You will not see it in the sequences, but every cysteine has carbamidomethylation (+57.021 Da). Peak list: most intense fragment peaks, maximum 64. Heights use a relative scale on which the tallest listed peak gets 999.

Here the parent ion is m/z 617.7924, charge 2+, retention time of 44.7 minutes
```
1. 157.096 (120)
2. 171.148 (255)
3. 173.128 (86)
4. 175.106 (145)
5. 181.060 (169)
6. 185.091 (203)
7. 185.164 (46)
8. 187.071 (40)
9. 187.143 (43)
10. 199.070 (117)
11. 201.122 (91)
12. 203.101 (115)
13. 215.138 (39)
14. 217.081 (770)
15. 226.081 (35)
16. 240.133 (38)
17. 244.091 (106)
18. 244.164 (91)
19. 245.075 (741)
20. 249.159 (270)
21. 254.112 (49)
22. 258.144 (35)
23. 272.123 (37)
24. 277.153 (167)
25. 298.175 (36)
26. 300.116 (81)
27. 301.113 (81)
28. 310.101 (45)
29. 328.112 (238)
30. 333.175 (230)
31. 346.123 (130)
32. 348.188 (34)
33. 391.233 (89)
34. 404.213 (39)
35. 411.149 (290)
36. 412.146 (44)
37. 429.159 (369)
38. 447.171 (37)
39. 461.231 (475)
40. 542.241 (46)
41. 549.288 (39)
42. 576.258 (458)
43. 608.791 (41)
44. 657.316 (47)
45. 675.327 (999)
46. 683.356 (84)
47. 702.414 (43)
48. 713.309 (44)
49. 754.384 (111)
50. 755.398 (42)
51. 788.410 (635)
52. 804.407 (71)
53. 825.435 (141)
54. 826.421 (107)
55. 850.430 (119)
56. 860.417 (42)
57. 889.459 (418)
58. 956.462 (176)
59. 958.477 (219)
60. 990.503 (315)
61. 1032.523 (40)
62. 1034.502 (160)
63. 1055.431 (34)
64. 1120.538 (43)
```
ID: no reliable match
Observed mass: 1233.570 Da

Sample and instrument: Digest: trypsin. Mass spectrometer used: Q Exactive.